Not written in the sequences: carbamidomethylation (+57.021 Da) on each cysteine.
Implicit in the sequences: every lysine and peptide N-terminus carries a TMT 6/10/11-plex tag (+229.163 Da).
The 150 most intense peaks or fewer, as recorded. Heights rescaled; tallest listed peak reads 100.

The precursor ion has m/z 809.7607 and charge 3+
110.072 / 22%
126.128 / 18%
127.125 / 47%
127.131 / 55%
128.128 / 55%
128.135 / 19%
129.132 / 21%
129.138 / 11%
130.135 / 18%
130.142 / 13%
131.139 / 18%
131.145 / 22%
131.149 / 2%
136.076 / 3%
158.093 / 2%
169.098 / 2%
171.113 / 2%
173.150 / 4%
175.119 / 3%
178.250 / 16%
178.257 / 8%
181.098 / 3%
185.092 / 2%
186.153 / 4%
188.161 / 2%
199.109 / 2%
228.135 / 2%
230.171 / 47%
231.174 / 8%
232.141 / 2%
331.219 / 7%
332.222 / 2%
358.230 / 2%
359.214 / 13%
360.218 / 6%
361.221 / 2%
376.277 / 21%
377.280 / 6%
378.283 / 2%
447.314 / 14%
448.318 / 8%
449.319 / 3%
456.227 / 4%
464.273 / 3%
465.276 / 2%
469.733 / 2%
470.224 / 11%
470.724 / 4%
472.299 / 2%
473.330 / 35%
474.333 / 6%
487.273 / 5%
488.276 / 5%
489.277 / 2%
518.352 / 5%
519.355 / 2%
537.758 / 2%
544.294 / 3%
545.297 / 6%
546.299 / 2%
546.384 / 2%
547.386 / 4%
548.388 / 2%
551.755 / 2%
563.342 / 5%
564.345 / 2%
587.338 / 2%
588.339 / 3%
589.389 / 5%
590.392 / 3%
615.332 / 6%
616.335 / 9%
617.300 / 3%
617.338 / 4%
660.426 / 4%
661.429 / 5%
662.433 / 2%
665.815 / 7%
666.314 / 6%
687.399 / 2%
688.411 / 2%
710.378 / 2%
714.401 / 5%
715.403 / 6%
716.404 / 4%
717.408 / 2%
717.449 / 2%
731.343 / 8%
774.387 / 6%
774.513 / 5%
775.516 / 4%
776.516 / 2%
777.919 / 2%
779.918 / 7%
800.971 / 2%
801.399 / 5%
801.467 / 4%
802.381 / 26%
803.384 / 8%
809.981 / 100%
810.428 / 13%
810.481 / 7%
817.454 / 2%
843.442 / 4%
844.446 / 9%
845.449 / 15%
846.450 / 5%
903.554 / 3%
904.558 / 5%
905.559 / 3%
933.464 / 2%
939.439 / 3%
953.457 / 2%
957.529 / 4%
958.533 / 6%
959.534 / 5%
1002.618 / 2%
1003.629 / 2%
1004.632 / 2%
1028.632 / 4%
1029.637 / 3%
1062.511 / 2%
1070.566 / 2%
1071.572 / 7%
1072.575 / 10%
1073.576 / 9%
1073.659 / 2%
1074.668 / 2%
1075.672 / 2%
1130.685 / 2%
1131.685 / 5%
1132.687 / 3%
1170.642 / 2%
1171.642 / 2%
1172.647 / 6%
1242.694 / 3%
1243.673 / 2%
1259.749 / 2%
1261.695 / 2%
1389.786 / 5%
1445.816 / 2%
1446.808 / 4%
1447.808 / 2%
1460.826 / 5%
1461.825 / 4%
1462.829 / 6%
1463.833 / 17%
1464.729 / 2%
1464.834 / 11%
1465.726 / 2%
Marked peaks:
* 376.277 = y1
* 473.330 = y2
* 359.214 = b1
* 617.300 = b3
* 731.343 = b5
* 802.381 = b6
* 939.439 = b7
* 470.224 = b7++
* 551.755 = b8++
* 665.815 = b10++
* 331.219 = a1
* 774.387 = a6
* 110.072 = imm H
* 136.076 = imm Y
* 230.171 = intact tag
* 126.128 = reporter
* 127.125 = reporter
* 127.131 = reporter
* 128.128 = reporter
* 128.135 = reporter
* 129.132 = reporter
* 129.138 = reporter
* 130.135 = reporter
* 130.142 = reporter
* 131.139 = reporter
* 131.145 = reporter
* 131.149 = reporter
* 231.174 = intact tag isotope
* 332.222 = a1 isotope
* 360.218 = b1 isotope
* 361.221 = b1 2nd isotope
* 377.280 = y1 isotope
* 378.283 = y1 2nd isotope
* 470.724 = b7++ isotope
* 474.333 = y2 isotope
* 666.314 = b10++ isotope
* 803.384 = b6 isotope
ID: Q[Deamidated]EEGGAHYLDVNSGPAVPK - 65% or other - 35%

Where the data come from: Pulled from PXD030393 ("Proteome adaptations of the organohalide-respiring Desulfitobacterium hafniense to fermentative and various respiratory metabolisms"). Sample species: Desulfitobacterium hafniense DCB-2. Desulfitobacterium hafniense strain DCB-2 was grown in six conditions (pyruvate fermentation and five respiratory combinations of electron donors: pyruvate, lactate, H2; and acceptors: fumarate, the organohalide 3-chloro-4-hydroxyphenylacetate) to identify proteins linked to each energy metabolism. Triplicate cultures (18 samples) were split over two TMT10plex sets with a pooled bridge channel, each set fractionated into 12 OFF-Gel fractions. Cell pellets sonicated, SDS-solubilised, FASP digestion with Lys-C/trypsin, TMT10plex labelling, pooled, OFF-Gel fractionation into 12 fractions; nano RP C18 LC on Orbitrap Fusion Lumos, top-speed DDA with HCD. Recorded for this sample: strain: DCB-2; material: cells; extract: OFF-Gel peptide fraction; fraction: 01. Proteins were proteolysed with trypsin. The measurements used Orbitrap Fusion Lumos as the mass spectrometer and HCD for fragmentation.